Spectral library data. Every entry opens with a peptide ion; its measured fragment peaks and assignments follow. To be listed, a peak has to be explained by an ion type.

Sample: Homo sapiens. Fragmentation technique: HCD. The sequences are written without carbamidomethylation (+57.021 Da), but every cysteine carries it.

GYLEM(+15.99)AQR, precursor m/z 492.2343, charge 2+
```text
763.377 / 424 = y6
699.377 / 200 = y6-CH4SO
650.298 / 601 = y5
586.299 / 205 = y5-CH4SO
521.249 / 371 = y4
457.253 / 68 = y4-CH4SO
374.215 / 256 = y3
334.177 / 103 = b3
303.178 / 72 = y2
286.154 / 55 = y2-NH3
243.134 / 216 = int(LE)
221.092 / 516 = b2
215.139 / 58 = int(LE-CO)
193.098 / 999 = a2
175.119 / 281 = y1
136.076 / 504 = imm(Y)
```
Chance of being right: 99%